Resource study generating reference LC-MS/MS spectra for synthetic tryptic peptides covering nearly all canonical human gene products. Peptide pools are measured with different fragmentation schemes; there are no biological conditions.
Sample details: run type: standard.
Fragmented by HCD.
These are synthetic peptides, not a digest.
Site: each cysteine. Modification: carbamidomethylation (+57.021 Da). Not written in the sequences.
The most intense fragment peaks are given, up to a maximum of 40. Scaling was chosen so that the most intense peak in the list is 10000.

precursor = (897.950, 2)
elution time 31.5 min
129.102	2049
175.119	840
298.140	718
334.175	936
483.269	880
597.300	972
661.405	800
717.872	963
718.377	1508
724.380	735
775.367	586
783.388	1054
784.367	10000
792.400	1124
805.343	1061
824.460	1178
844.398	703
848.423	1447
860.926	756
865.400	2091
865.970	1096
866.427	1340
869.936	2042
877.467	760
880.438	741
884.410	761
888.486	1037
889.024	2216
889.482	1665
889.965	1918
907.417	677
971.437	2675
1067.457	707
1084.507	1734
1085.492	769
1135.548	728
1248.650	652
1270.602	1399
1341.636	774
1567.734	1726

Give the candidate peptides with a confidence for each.
VKPEAWLSCGPSPGPGR (99%)

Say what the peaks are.
175.119 y1, 298.140 int PEA, 483.269 y5, 597.300 int PEAWL, 724.380 y8, 775.367 y15-H2O²⁺, 784.367 y15²⁺, 824.460 b7, 848.423 y16²⁺, 884.410 y9, 971.437 y10, 1084.507 y11, 1270.602 y12, 1341.636 y13, 1567.734 y15

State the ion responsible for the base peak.
m/z 784.367 is due to y15²⁺, that is, the last 15 residues (PEAWLSCGPSPGPGR), charge 2+.

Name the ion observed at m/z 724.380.
At m/z 724.380 the ion is y8, which denotes the last 8 residues (GPSPGPGR), charge 1+.

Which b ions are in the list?
b7.